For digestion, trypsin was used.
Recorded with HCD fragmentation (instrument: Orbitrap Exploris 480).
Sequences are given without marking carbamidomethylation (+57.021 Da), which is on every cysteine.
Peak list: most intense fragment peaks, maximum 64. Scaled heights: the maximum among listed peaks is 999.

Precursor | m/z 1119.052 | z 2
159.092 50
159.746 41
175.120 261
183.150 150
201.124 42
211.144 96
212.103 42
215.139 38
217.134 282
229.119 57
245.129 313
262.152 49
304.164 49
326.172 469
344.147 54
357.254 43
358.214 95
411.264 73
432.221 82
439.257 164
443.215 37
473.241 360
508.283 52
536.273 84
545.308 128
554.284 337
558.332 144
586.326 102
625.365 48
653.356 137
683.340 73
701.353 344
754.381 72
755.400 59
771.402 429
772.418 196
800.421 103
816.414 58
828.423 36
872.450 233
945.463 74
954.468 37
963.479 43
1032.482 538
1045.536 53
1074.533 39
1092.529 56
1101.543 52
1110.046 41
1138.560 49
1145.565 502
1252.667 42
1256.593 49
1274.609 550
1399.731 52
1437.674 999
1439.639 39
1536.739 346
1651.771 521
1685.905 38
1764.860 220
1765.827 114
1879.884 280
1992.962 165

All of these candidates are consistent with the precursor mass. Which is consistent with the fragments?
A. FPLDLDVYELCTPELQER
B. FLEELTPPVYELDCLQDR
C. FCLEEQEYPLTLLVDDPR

A fits best.

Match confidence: 90%
Annotated peaks: 175.12 y1 | 183.15 int(PL-CO) | 201.12 int(LD-CO) | 211.14 int(PL) | 217.13 a2 | 229.12 int(LD) | 245.13 b2 | 304.16 y2 | 326.17 int(PLD) | 344.15 int(DLD) | 358.21 b3 | 432.22 y3 | 439.26 int(PLDL) | 443.22 int(DLDV) | 473.24 b4 | 545.31 y4 | 554.28 int(PLDLD) | 558.33 a5 | 586.33 b5 | 653.36 int(PLDLDV) | 683.34 b6-H2O | 701.35 b6 | 754.38 y6-NH3 | 771.40 y6 | 800.42 b7 | 872.45 y7 | 963.48 b8 | 1032.48 y8 | 1092.53 b9 | 1110.05 precursor-H2O 2+ | 1145.57 y9 | 1256.59 y10-H2O | 1274.61 y10 | 1437.67 y11 | 1536.74 y12 | 1651.77 y13 | 1764.86 y14 | 1879.88 y15 | 1992.96 y16